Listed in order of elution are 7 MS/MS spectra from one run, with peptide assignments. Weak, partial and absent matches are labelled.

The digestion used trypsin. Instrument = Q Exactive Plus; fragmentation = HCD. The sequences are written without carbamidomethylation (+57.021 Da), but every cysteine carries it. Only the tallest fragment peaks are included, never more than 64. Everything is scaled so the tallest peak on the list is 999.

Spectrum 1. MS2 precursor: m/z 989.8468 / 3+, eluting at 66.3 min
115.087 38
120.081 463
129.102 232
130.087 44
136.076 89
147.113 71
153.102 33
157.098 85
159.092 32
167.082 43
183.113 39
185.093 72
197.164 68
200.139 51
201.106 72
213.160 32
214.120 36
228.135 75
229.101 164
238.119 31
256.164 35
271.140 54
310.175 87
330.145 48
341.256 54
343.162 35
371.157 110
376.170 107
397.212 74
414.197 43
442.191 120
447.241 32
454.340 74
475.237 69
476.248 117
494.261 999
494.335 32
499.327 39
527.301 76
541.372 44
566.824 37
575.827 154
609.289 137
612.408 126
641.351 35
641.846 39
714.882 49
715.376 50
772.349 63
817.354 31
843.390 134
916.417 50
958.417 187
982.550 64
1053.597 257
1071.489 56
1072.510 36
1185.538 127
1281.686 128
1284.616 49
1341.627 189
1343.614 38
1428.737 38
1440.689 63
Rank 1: KVIISAPSADAPMFVVGVNLDAYDPSYK
Probability correct: 0.99
Alternatives: none close
Calculated mass: 2966.5099 Da
Intensity explained: 90%
From protein: Glyceraldehyde-3-phosphate dehydrogenase (R4J9E2)
Precursor neutral mass: 2966.519 Da
Assigned peaks:
494.26 → y4
120.08 → F immonium
1053.60 → b11
129.10 → y1-H2O
1341.63 → y12
958.42 → y8
229.10 → internal-PM
575.83 → b12²⁺
609.29 → y5
843.39 → y7
1281.69 → b13
1185.54 → y10
612.41 → b6
442.19 → internal-PSADA
476.25 → y4-H2O
371.16 → internal-PSAD
376.17 → internal-PMF
136.08 → Y immonium
310.18 → y2
157.10 → internal-VG
527.30 → b11²⁺
228.14 → internal-NL
454.34 → b4
397.21 → y3
201.11 → internal-PM-CO
185.09 → internal-PS
147.11 → y1
475.24 → internal-PMFV
982.55 → b10
772.35 → y6
1440.69 → y13
1071.49 → y9
341.26 → b3
271.14 → internal-GVN
200.14 → internal-NL-CO
1284.62 → y11
714.88 → b14²⁺
541.37 → b5
130.09 → y1-NH3
414.20 → internal-NLDA
167.08 → internal-PS-H2O
641.85 → b13²⁺ M+1
1428.74 → b14
566.82 → b12-H2O²⁺
214.12 → internal-VN
343.16 → internal-NLD
256.16 → internal-VVG
641.35 → b13²⁺
213.16 → internal-VI

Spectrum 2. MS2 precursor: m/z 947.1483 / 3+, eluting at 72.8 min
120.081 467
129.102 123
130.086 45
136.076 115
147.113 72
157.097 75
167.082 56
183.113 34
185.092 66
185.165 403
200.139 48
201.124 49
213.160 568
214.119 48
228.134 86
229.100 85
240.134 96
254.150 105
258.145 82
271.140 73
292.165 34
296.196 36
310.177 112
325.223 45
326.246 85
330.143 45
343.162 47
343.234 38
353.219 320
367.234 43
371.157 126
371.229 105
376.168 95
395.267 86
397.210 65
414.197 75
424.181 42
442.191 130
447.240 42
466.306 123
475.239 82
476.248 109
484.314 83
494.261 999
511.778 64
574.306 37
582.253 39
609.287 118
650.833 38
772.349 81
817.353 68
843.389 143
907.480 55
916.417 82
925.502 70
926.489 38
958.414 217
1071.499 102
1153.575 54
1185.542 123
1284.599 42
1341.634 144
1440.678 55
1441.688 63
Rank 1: VIISAPSADAPMFVVGVNLDAYDPSYK
Probability correct: 0.99
Alternatives: none close
Calculated mass: 2838.4150 Da
Intensity explained: 79%
From protein: Glyceraldehyde-3-phosphate dehydrogenase (R4J9E2)
Precursor neutral mass: 2838.423 Da
Assigned peaks:
494.26 → y4
213.16 → b2
120.08 → F immonium
185.17 → a2
958.41 → y8
1341.63 → y12
843.39 → y7
442.19 → internal-PSADA
371.16 → internal-PSAD
129.10 → y1-H2O
1185.54 → y10
466.31 → b5-H2O
609.29 → y5
136.08 → Y immonium
310.18 → y2
476.25 → y4-H2O
1071.50 → y9
376.17 → internal-PMF
228.13 → internal-NL
395.27 → b4-H2O
326.25 → b3
229.10 → internal-PM
484.31 → b5
475.24 → internal-PMFV
772.35 → y6
414.20 → internal-NLDA
157.10 → internal-VG
271.14 → internal-GVN
147.11 → y1
925.50 → b10
185.09 → internal-PS
397.21 → y3
167.08 → internal-PS-H2O
907.48 → b10-H2O
201.12 → internal-IS
200.14 → internal-NL-CO
214.12 → internal-VN
343.16 → internal-NLD
130.09 → y1-NH3
1284.60 → y11
574.31 → internal-PMFVV
292.17 → y2-H2O
183.11 → internal-IS-H2O

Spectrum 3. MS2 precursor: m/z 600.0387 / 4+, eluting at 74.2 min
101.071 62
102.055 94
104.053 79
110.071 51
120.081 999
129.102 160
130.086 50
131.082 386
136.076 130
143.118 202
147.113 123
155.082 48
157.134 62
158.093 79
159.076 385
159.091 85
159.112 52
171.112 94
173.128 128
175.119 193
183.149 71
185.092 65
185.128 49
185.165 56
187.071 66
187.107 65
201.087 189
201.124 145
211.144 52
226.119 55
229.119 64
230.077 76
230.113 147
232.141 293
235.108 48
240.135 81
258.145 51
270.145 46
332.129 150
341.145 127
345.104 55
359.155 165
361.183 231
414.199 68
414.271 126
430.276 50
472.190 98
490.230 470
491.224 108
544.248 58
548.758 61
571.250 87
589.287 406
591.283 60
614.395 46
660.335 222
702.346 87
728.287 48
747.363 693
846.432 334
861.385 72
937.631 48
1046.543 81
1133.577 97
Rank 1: SAAEMVLADDNFSSIVSAVEEGR
Probability correct: 0.99
Alternatives: none close
Calculated mass: 2396.1166 Da
Intensity explained: 80%
Precursor neutral mass: 2396.126 Da
Assigned peaks:
120.08 → F immonium
747.36 → y7
490.23 → y4
589.29 → y5
131.08 → a2
159.08 → b2
846.43 → y8
232.14 → y2
361.18 → y3
660.34 → y6
143.12 → internal-AV-CO
175.12 → y1
201.09 → internal-AE
359.16 → b4
332.13 → internal-AEM
230.11 → b3
201.12 → internal-SI
173.13 → internal-SI-CO
341.15 → b4-H2O
472.19 → b5-H2O
1133.58 → y11
171.11 → internal-AV
102.06 → E immonium
571.25 → b6-H2O
702.35 → b7
1046.54 → y10
240.14 → internal-VSA-H2O
158.09 → y1-NH3
104.05 → M immonium
230.08 → internal-DN
187.07 → internal-AD
187.11 → internal-VS
229.12 → internal-VE
157.13 → internal-LA-CO
345.10 → internal-DDN
159.11 → internal-VS-CO
258.15 → internal-VSA
185.13 → internal-LA
235.11 → internal-FS

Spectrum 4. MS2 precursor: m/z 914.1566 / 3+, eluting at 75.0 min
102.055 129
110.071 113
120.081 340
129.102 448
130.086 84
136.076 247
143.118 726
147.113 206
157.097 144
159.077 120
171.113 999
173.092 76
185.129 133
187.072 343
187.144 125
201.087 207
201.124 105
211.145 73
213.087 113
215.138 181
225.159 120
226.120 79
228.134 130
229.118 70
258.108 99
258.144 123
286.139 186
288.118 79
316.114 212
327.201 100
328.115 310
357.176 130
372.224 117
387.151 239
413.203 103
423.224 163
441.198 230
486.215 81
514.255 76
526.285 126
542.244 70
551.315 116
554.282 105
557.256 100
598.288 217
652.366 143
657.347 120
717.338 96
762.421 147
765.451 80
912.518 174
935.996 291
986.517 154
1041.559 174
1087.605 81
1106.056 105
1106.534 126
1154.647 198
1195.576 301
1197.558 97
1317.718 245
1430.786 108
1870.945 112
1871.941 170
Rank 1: AVVGEEALTPDDLLYLEFLTKFEK
Probability correct: 0.90
Alternatives: none close
Calculated mass: 2739.4259 Da
Intensity explained: 73%
Precursor neutral mass: 2739.448 Da
Assigned peaks:
171.11 → b2
143.12 → a2
129.10 → y1-H2O
187.07 → internal-GE
120.08 → F immonium
328.12 → internal-PDD
936.00 → y15²⁺
136.08 → Y immonium
1317.72 → y10
387.15 → internal-GEEA
441.20 → internal-PDDL
316.11 → internal-GEE
201.09 → internal-EA
147.11 → y1
1154.65 → y9
286.14 → internal-VGE
215.14 → internal-LT
1041.56 → y8
912.52 → y7
423.22 → y3
986.52 → y16²⁺
157.10 → internal-VG
652.37 → y5
185.13 → internal-AL
102.06 → E immonium
187.14 → internal-LT-CO
258.14 → y2-H2O
159.08 → internal-GE-CO
551.32 → y4
213.09 → internal-PD
1430.79 → y11
554.28 → internal-PDDLL
201.12 → internal-DL-CO
327.20 → b4
1197.56 → b12
130.09 → y1-NH3
765.45 → y6
173.09 → internal-EA-CO
229.12 → internal-DL

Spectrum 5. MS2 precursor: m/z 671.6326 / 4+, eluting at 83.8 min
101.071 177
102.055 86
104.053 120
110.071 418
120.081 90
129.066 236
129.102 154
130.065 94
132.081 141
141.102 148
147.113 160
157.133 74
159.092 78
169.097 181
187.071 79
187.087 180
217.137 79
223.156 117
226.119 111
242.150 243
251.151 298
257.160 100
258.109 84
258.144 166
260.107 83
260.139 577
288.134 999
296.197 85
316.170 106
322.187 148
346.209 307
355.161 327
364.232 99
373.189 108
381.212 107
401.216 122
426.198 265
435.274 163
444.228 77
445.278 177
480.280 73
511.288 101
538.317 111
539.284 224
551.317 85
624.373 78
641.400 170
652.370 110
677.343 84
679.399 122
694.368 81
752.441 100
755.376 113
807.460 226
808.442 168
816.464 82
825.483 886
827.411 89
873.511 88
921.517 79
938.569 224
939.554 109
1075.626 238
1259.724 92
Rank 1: TWLPAGEALLQMIAIHLPSPVVAQK
Probability correct: 0.99
Alternatives: none close
Calculated mass: 2682.4931 Da
Intensity explained: 82%
Precursor neutral mass: 2682.501 Da
Assigned peaks:
288.13 → b2
825.48 → y8
260.14 → a2
110.07 → H immonium
355.16 → internal-PAGE
346.21 → y3
251.15 → internal-IH
426.20 → internal-PAGEA
242.15 → internal-LQ
1075.63 → y10
129.07 → internal-AG
539.28 → internal-PAGEAL
938.57 → y9
169.10 → internal-PA
445.28 → y4
101.07 → Q immonium
641.40 → y6
258.14 → y2-NH3
435.27 → internal-IAIH
147.11 → y1
129.10 → y1-H2O
322.19 → internal-AIH
141.10 → internal-PA-CO
401.22 → b3
104.05 → M immonium
223.16 → internal-IH-CO
755.38 → b7
538.32 → y10²⁺
226.12 → internal-PAG
373.19 → internal-LQM
381.21 → internal-PSPV
316.17 → internal-MIA
752.44 → y14²⁺
257.16 → y2-H2O
364.23 → internal-IHL
102.06 → E immonium
296.20 → internal-PVV
551.32 → internal-PSPVVA
258.11 → internal-AGE
260.11 → internal-QM
816.46 → y15²⁺
187.07 → internal-GE
624.37 → y6-NH3
159.09 → W immonium
444.23 → internal-QMIA
480.28 → internal-PSPVV

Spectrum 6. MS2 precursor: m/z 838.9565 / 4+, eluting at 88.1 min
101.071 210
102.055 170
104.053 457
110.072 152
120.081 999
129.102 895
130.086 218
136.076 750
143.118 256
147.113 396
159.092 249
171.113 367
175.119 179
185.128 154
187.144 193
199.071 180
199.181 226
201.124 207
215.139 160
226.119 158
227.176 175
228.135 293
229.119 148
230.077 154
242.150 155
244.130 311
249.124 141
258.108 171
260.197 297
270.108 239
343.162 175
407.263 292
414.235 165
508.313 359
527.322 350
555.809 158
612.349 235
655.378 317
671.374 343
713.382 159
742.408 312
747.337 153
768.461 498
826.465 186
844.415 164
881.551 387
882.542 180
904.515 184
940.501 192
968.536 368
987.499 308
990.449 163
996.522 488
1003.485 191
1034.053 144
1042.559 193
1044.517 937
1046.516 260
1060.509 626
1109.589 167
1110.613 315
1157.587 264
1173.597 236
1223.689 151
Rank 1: VADKIQLIENLLDKVNEM[Oxidation]IIGGGM[Oxidation]AFTFLK
Probability correct: 0.90
Alternatives: none close
Calculated mass: 3351.7822 Da
Intensity explained: 48%
Precursor neutral mass: 3351.797 Da
Assigned peaks:
120.08 → F immonium
1044.52 → y10
129.10 → y1-H2O
768.46 → b7
104.05 → M immonium
147.11 → y1
881.55 → b8
968.54 → b17²⁺
171.11 → b2
508.31 → y4
527.32 → b5
655.38 → b6
987.50 → y9
260.20 → y2
228.14 → internal-IGG
407.26 → y3
143.12 → a2
130.09 → y1-NH3
101.07 → Q immonium
343.16 → internal-VNE
102.06 → E immonium
414.24 → b4

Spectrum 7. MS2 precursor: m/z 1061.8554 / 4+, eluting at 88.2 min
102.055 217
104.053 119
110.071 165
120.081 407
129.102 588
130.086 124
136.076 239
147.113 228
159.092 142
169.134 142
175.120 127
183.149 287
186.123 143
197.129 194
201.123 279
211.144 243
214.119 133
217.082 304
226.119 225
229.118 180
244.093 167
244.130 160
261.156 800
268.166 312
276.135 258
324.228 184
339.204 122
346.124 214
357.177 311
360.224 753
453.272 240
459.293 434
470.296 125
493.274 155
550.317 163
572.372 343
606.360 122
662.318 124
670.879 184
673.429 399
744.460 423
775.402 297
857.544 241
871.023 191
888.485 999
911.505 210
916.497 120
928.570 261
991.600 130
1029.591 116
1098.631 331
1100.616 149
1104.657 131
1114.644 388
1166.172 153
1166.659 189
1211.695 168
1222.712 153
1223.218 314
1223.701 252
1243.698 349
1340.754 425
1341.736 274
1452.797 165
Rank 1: ISSMKDLLPILEPVAQSGKPLLIISEEVEGEALATLVVNK
Probability correct: 0.60
Alternatives: ISSMKDILPILEPVAQSGKPLLIISEEVEGEALATLVVNK (confidence 0.20); ISSMKDILPILEPVAQSGKPLLIISEEVEGEALATIVVNK (confidence 0.20)
Precursor neutral mass: 4243.392 Da
Assigned peaks for the leading candidate:
888.49 → b8
261.16 → y2
360.22 → y3
129.10 → y1-H2O
459.29 → y4
1340.75 → b12
744.46 → y7
673.43 → y6
1114.64 → y11
1243.70 → y12
572.37 → y5
1098.63 → b10
1223.22 → b23²⁺ M+1
268.17 → internal-PVA
217.08 → internal-SE
775.40 → b7
183.15 → internal-LP-CO
201.12 → b2
928.57 → y9
211.14 → internal-LP
857.54 → y8
453.27 → internal-PILE
147.11 → y1
102.06 → E immonium
346.12 → internal-SEE
197.13 → internal-PV
324.23 → internal-LLP
670.88 → b12²⁺
229.12 → internal-DL
1211.70 → b11
244.13 → y2-NH3
493.27 → b9²⁺
1166.17 → b22²⁺
1222.71 → b23²⁺
1100.62 → b21-H2O²⁺
186.12 → internal-GK
169.13 → internal-PV-CO
214.12 → internal-VN
470.30 → internal-KDLL
130.09 → y1-NH3
662.32 → b6
606.36 → b11²⁺
104.05 → M immonium